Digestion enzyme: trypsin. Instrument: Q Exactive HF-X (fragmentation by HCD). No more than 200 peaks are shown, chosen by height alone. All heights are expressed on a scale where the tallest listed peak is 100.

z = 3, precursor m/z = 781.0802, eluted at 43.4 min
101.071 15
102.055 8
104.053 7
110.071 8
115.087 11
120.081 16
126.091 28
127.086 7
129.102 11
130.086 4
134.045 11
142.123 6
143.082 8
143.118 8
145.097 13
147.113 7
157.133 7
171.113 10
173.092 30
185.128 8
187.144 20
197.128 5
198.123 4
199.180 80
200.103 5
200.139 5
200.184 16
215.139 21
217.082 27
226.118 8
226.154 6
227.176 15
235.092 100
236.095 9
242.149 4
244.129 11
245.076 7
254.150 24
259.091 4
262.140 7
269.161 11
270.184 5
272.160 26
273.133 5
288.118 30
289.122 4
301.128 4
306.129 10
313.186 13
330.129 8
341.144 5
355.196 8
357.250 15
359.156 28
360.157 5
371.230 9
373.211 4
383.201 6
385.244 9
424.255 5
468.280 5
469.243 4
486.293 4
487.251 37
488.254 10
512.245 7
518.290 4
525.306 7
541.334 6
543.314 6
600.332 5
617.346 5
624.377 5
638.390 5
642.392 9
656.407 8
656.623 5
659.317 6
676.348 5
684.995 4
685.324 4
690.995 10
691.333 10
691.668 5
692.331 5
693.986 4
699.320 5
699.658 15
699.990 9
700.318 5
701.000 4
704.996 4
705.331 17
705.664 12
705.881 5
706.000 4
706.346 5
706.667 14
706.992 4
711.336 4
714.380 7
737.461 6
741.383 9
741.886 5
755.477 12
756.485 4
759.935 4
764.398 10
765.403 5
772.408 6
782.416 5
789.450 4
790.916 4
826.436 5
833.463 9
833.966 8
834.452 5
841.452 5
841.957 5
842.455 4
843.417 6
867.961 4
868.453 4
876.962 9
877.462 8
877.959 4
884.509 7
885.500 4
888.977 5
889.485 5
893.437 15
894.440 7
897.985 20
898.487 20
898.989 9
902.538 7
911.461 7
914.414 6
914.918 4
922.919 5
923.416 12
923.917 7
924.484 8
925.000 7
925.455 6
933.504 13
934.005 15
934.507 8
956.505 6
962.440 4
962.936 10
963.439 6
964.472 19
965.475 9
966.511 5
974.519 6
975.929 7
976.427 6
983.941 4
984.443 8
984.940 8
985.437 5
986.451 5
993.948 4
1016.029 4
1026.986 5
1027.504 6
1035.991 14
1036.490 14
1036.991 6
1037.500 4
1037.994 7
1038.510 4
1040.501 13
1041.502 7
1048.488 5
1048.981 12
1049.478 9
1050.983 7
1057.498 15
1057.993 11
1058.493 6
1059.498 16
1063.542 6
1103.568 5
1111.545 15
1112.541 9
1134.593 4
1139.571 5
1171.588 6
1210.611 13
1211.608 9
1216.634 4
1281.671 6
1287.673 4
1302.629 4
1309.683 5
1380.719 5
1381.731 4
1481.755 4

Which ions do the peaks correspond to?
Imm-E	102.055
Imm-H	110.071
Imm-F	120.081
Imm-K(ac)-NH3	126.091
y1	134.045
Imm-K(ac)	143.118
a2	187.144
b2-H2O	197.128
b2	215.139
y2-H2O	217.082
int(AAT-H2O)	226.118
y2	235.092
y2 iso1	236.095
int(AVA)	242.149
int(AAT)	244.129
b3-H2O	254.150
b3	272.160
y3-H2O	288.118
y3-H2O iso1	289.122
y3	306.129
int(AVAA)	313.186
int(EEA)	330.129
a4	357.250
y4-H2O	359.156
y4-H2O iso1	360.157
int(TK[Acetyl]V)	371.230
b4	385.244
b5-H2O	468.280
b5	486.293
b6-H2O	638.390
b7-H2O	737.461
b14-H2O 2+	759.935
b15 2+	833.463
b15 2+ iso1	833.966
y16 2+	843.417
b8-NH3	885.500
b16-H2O 2+	888.977
b16-H2O 2+ iso1	889.485
b16 2+	897.985
b16 2+ iso1	898.487
b16 2+ iso2	898.989
b8	902.538
b17 2+	933.504
b17 2+ iso1	934.005
b17 2+ iso2	934.507
b18-NH3 2+	974.519

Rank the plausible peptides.
ITGLTK[Acetyl]VFPIHTSVEEAVAATD
How sure: 99%

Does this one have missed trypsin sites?
None were missed.

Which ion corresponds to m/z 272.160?
m/z 272.160 is identified as b3, representing the first 3 residues (ITG), charge 1+.

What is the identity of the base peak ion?
The ion y2 gives the peak at m/z 235.092; it corresponds to the last 2 residues (TD), charge 1+.

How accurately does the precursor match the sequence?
The calculated m/z equals 781.0810; accordingly, the error equals -1.1 ppm.